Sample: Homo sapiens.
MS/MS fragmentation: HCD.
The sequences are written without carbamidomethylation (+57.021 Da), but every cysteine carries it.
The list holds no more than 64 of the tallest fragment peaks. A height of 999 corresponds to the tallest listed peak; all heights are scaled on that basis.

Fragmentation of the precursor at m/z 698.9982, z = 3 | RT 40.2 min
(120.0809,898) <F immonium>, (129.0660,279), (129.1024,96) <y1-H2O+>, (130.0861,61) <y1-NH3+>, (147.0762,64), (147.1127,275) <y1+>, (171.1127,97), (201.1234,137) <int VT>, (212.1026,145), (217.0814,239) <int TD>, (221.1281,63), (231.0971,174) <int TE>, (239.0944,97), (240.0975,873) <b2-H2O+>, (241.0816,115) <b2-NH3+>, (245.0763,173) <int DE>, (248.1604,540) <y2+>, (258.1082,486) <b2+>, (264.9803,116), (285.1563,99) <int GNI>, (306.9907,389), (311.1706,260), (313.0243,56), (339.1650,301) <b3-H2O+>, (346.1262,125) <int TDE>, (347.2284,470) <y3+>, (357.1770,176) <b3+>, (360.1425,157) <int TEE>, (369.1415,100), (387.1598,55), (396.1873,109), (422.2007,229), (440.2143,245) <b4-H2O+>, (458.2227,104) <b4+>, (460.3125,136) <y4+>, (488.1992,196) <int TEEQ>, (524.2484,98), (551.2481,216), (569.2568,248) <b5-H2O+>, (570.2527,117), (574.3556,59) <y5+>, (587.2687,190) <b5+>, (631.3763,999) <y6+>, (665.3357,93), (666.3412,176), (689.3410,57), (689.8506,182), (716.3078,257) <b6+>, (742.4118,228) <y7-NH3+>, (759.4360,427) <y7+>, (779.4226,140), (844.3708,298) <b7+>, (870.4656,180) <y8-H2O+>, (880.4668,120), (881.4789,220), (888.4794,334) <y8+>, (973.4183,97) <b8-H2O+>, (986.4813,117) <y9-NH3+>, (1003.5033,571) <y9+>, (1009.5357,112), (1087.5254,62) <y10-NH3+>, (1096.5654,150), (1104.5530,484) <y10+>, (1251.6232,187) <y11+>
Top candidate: EQVTEEQFTDEQGNIVTK (confidence 99%)
Mods: none; Theoretical neutral mass: 2093.9753 Da; Error: -1.2 ppm; Intensity explained: 74%; Source protein: Ankyrin-1 (ANK1, P16157); Protein positions: 1808-1825; Precursor neutral mass: 2093.973 Da